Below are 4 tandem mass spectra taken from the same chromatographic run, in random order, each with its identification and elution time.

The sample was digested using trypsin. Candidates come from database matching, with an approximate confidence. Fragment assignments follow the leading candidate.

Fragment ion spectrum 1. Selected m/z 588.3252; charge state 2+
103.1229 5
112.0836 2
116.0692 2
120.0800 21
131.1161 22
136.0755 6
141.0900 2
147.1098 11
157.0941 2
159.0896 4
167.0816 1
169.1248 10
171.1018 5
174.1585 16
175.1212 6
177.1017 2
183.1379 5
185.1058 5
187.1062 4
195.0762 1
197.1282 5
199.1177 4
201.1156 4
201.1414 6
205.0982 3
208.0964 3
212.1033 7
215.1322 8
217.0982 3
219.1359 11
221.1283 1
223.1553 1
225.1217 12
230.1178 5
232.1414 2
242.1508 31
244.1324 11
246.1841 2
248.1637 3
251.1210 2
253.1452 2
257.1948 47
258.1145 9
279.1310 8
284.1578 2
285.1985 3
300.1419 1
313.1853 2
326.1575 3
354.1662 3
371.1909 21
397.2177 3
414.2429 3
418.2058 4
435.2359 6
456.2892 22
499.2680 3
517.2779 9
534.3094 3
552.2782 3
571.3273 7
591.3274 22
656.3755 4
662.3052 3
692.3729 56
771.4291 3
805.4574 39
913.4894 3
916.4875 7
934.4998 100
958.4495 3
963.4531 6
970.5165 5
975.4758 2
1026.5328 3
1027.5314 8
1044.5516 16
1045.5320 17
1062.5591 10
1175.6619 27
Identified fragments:
* 279.1310 = y2+
* 435.2359 = y3+
* 534.3094 = y4+
* 591.3274 = y5+
* 692.3729 = y6+
* 805.4574 = y7+
* 934.4998 = y8+
* 1062.5591 = y9+
* 242.1508 = b2+
* 371.1909 = b3+
* 418.2058 = y3-NH3+
* 517.2779 = y4-NH3+
* 916.4875 = y8-H2O+
* 1044.5516 = y9-H2O+
* 1045.5320 = y9-NH3+
* 225.1217 = b2-NH3+
* 354.1662 = b3-NH3+
* 136.0755 = immonium Y
Suggested sequence: IQEITGVRPY
Confidence: firm
Could also be: none
Retention time: 23.4 min

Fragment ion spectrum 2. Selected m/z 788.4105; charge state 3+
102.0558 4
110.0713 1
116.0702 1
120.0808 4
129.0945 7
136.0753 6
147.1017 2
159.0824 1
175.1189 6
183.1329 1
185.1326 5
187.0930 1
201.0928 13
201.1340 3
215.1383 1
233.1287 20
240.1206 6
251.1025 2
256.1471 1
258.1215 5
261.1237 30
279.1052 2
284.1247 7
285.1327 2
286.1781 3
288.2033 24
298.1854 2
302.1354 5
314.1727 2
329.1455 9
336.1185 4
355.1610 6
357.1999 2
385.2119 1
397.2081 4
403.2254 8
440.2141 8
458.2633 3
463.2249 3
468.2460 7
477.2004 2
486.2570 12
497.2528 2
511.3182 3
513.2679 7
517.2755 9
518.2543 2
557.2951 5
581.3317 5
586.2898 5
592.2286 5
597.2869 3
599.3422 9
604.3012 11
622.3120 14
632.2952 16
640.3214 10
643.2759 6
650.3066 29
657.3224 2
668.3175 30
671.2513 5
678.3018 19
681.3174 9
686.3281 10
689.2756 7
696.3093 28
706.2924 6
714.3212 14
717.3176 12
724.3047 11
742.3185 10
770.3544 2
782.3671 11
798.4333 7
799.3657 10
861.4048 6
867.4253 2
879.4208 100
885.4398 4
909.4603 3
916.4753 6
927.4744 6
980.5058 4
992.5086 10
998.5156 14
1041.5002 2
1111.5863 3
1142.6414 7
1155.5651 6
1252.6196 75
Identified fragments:
* 175.1189 = y1+
* 288.2033 = y2+
* 403.2254 = y3+
* 518.2543 = y4+
* 681.3174 = y5+
* 782.3671 = y6+
* 879.4208 = y7+
* 440.2141 = y7++
* 992.5086 = y8+
* 1155.5651 = y9+
* 1252.6196 = y10+
* 302.1354 = b3+
* 486.2570 = b5+
* 599.3422 = b6+
* 927.4744 = b9+
* 998.5156 = b10+
* 1111.5863 = b11+
* 385.2119 = y3-H2O+
* 861.4048 = y7-H2O+
* 284.1247 = b3-H2O+
* 355.1610 = b4-H2O+
* 468.2460 = b5-H2O+
* 581.3317 = b6-H2O+
* 909.4603 = b9-H2O+
* 980.5058 = b10-H2O+
* 458.2633 = a5+
* 233.1287 = int. PY-CO
* 261.1237 = int. PY
* 286.1781 = int. TAL
* 314.1727 = int. IAE
* 329.1455 = int. AEQ
* 477.2004 = int. PTYD
* 592.2286 = int. PTYDD
* 102.0558 = immonium E
* 136.0753 = immonium Y
Suggested sequence: AETALIAEQAIPYIPTYDDLR
Confidence: firm
Could also be: none
Retention time: 66.2 min

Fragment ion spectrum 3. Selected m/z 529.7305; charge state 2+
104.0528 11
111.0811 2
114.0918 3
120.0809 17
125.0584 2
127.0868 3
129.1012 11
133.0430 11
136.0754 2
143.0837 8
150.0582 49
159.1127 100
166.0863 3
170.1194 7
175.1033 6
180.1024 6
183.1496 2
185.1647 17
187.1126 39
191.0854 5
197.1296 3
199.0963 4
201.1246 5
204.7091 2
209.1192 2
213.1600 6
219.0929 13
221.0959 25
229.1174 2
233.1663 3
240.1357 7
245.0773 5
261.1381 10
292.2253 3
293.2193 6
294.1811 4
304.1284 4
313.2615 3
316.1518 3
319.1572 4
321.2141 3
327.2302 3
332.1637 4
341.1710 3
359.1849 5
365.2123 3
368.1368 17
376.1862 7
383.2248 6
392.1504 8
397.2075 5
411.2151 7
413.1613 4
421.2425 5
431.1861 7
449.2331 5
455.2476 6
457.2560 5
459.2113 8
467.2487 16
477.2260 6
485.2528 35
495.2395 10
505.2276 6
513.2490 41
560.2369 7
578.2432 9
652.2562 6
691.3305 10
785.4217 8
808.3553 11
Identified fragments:
* 150.0582 = y1+
* 221.0959 = y2+
* 368.1368 = y3+
* 316.1518 = b3+
* 578.2432 = b5+
* 691.3305 = b6+
* 808.3553 = y7-CH4SO+
* 413.1613 = b4-H2O+
* 560.2369 = b5-H2O+
* 159.1127 = a2+
* 332.1637 = int. LM(+15.99)A
* 376.1862 = int. DFL
* 505.2276 = int. EDFL
* 104.0528 = immonium M
* 120.0809 = immonium F
Suggested sequence: SVEDFLM(+15.99)AM
Confidence: firm
Could also be: none
Retention time: 70.4 min

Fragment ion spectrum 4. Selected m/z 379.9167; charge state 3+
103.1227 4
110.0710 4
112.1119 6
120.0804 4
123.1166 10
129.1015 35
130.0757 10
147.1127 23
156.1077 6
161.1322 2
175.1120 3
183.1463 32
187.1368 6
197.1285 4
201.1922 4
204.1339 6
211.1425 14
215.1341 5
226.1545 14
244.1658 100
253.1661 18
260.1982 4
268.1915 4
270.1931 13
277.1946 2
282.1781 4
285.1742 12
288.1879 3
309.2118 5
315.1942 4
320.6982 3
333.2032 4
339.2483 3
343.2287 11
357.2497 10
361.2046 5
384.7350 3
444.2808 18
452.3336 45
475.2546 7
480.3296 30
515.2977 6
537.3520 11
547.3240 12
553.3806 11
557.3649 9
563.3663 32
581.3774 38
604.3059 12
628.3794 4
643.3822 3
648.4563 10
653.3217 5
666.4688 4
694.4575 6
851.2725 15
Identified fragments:
* 147.1127 = y1+
* 244.1658 = y2+
* 444.2808 = y4+
* 557.3649 = y5+
* 270.1931 = b2+
* 480.3296 = b4+
* 581.3774 = b5+
* 694.4575 = b6+
* 129.1015 = y1-H2O+
* 226.1545 = y2-H2O+
* 253.1661 = b2-NH3+
* 563.3663 = b5-H2O+
* 339.2483 = a3+
* 452.3336 = a4+
* 553.3806 = a5+
* 666.4688 = a6+
* 197.1285 = int. VP
* 211.1425 = int. PL
Suggested sequence: LRPLTLTVPK
Confidence: good
Could also be: none
Retention time: 30.4 min